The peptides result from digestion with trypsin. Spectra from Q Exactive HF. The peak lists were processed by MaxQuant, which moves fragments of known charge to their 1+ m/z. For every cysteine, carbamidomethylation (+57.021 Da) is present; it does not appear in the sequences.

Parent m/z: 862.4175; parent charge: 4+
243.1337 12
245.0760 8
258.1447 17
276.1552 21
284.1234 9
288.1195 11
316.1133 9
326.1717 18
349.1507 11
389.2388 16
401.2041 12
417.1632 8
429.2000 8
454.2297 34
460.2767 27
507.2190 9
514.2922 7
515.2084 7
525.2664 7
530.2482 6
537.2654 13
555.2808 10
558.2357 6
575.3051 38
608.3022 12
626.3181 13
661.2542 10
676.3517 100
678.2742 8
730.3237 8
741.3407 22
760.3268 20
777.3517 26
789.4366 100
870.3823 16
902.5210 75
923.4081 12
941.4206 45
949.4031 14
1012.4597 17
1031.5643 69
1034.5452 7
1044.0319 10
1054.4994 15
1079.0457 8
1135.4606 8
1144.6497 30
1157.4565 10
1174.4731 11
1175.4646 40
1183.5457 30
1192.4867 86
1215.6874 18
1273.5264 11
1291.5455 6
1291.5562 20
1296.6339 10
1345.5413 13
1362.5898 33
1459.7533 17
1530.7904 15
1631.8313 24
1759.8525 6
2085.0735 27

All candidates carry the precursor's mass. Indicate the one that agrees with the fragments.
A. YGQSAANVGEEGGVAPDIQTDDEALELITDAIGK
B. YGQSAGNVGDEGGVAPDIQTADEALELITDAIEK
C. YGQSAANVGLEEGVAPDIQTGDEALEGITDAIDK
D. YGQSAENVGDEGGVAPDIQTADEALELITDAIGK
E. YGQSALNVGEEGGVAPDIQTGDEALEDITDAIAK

B, i.e. YGQSAGNVGDEGGVAPDIQTADEALELITDAIEK. Counting the matched b and y ions gives 2 for A, 22 for B, 2 for C, 2 for D and 2 for E.

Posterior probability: 99%
Peaks accounted for: {"LE internal": 243.1337, "DE internal": 245.0760, "y2-H2O": 258.1447, "y2": 276.1552, "APD internal": 284.1234, "TAD internal": 288.1195, "ADE internal": 316.1133, "PDI internal": 326.1717, "b3": 349.1507, "y3": 389.2388, "ITDA internal": 401.2041, "TADE internal": 417.1632, "DEAL internal": 429.2000, "PDIQ internal": 454.2297, "y4": 460.2767, "b5": 507.2190, "PDIQT internal": 555.2808, "y5": 575.3051, "PDIQTA internal": 626.3181, "b7-NH3": 661.2542, "y6": 676.3517, "b8-NH3": 760.3268, "b8": 777.3517, "y7": 789.4366, "y8": 902.5210, "b10": 949.4031, "y9": 1031.5643, "b12": 1135.4606, "y10": 1144.6497, "b13-H2O": 1174.4731, "b13-NH3": 1175.4646, "b13": 1192.4867, "y11": 1215.6874, "b14": 1291.5562, "b15": 1362.5898, "y13": 1459.7533, "y14": 1530.7904, "y15": 1631.8313, "y19": 2085.0735}